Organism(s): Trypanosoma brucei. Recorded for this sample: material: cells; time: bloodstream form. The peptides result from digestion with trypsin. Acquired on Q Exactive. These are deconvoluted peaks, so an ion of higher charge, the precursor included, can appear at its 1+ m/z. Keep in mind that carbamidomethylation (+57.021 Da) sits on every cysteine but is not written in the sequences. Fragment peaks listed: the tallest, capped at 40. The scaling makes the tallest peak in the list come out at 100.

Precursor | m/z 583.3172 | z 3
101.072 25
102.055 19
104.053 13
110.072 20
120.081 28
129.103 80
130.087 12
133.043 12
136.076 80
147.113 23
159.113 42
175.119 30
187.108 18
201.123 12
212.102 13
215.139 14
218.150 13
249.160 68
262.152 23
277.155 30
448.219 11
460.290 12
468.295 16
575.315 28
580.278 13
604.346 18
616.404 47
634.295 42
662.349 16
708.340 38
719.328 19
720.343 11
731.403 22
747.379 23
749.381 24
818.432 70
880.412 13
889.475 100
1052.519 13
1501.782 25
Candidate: SVQHQQPNNVLTALAK
Confidence: 90%
Lower-ranked matches: -
Calculated monoisotopic mass: 1746.9377 Da
From protein: SUMO-conjugating enzyme UBC9 (25N14.35, Q586L8)
Location: 35-50
Organism: Trypanosoma brucei
Observed mass: 1746.930 Da
Residues whose order the peaks leave open: S1-V2, Q3-Q6, P7-V10, L11-L14
Peak assignments: 101.072 = imm Q; 110.072 = imm H; 129.103 = y1-H2O; 130.087 = y1-NH3; 147.113 = y1; 159.113 = a2; 187.108 = b2; 201.123 = y2-NH3; 218.150 = y2; 616.404 = y6; 708.340 = b6